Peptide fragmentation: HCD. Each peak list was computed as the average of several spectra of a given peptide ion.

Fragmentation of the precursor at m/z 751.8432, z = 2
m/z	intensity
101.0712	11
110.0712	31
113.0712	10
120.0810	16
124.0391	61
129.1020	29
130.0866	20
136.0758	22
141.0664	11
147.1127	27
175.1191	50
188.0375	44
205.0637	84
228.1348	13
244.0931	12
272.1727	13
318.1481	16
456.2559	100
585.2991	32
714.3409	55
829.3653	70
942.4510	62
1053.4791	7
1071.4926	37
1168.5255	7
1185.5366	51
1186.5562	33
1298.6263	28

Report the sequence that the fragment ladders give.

The precursor, m/z 751.8432 with charge state 2+, has neutral mass 1501.672 Da.

Reading the y ions from the C-terminus, with water plus a proton (19.018) as the start:
y1 175.1191: +156.1013 = R
y2 272.1727: +97.0536 = P
y4 456.2559: +184.0832 = possibly P + S
y5 585.2991: +129.0432 = E
y6 714.3409: +129.0418 = E
y7 829.3653: +115.0244 = D
y8 942.4510: +113.0857 = L/I
y9 1071.4926: +129.0416 = E
y10 1185.5366: +114.0440 = N
y11 1298.6263: +113.0897 = L/I
MH+ minus the last y ion: 204.05 = possibly C + T, or G + M(+15.99)

b ladder (N-terminus first), start = proton (1.007):
b2 205.0637: +204.0564 = possibly C + T, or G + M(+15.99)
b3 318.1481: +113.0844 = L/I

What the steps support is [204.0564 Da]LNELDEE[184.0832 Da]PR; they leave the rest open. Leu and Ile weigh the same, so both are written L.

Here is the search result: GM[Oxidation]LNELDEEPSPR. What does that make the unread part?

- GM[Oxidation]: calculated 204.057, observed 204.0564
- PS: calculated 184.085, observed 184.0832
Calculated mass 1501.672 Da; observed 1501.672 Da.

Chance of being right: 99%
Interpreted peaks: 175.1191 is y1 +R, 272.1727 is y2 +P, 456.2559 is y4 +PS, 585.2991 is y5 +E, 714.3409 is y6 +E, 829.3653 is y7 +D, 942.4510 is y8 +L, 1071.4926 is y9 +E, 1185.5366 is y10 +N, 1298.6263 is y11 +L, 205.0637 is b2 +GM[Oxidation], 318.1481 is b3 +L, 1053.4791 is y9-H2O, 141.0664 is b2-CH4SO, 228.1348 is internal LN, 244.0931 is internal NE, 1186.5562 is y10 M+1